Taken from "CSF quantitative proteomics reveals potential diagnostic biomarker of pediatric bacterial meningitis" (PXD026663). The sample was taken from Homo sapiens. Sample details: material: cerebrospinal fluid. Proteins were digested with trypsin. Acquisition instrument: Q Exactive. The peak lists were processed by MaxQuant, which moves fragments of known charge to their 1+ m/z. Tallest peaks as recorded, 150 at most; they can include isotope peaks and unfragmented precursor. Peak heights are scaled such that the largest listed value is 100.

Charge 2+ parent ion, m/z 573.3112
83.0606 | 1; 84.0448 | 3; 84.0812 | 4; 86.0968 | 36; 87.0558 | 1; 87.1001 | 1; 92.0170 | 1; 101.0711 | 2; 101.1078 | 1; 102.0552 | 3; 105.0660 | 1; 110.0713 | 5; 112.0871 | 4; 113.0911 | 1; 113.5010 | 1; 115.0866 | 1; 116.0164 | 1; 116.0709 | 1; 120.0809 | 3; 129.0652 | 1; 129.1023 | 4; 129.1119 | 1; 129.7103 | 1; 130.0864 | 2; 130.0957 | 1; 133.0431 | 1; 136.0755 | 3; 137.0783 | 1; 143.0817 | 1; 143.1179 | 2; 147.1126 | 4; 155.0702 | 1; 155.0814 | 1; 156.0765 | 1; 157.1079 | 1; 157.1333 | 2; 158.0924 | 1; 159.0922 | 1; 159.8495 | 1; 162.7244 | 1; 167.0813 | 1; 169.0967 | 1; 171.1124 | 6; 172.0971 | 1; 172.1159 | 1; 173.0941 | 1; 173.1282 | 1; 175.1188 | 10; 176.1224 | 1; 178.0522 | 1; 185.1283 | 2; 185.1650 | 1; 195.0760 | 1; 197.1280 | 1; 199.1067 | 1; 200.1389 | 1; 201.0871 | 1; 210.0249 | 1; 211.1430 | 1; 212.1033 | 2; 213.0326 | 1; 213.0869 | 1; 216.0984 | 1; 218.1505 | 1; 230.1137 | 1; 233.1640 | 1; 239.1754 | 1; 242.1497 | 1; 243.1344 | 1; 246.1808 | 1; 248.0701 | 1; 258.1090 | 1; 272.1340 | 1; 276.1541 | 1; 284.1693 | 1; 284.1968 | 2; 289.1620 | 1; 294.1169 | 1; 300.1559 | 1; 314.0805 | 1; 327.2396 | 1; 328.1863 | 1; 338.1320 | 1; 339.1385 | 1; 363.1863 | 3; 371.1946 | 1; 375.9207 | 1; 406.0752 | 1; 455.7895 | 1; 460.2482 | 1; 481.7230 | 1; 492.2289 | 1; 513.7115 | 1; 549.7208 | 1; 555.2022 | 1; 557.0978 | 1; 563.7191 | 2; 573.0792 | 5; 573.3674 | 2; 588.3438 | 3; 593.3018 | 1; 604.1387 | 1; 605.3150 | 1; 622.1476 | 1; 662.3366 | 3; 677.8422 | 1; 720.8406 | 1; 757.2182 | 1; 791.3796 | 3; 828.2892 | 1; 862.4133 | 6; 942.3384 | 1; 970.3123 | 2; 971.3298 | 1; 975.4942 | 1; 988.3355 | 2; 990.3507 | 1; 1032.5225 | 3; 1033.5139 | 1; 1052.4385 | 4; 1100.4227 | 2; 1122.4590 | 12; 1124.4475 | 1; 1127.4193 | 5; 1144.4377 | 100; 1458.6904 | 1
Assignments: 147.1126 = y1, 276.1541 = y2, 363.1863 = y3, 492.2289 = y4, 605.3150 = y5, 662.3366 = y6, 791.3796 = y7, 862.4133 = y8, 975.4942 = y9, 1032.5225 = y10, 171.1124 = b2, 284.1968 = b3, 129.1023 = y1-H2O, 130.0864 = y1-NH3, 143.1179 = a2, 242.1497 = int GLA, 258.1090 = int AEG, 300.1559 = int EGL, 371.1946 = int GLAE, 84.0448 = imm. E-H2O, 84.0812 = imm. K-NH3, 86.0968 = imm. L/I, 101.1078 = imm. K, 102.0552 = imm. E, 87.1001 = imm. L/I 13C, 172.1159 = b2 13C
Best candidate: IGLAEGLESEK - probable
Modifications: none; Chemical formula: C49H84N12O19; Precursor error: +9.0 ppm; Share of listed intensity explained: 31%; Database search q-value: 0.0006; From protein: Receptor-type tyrosine-protein phosphatase zeta (PTPRZ1, P23471); Protein positions: 1625-1635; Organism: Homo sapiens; Residues the ladder does not order: none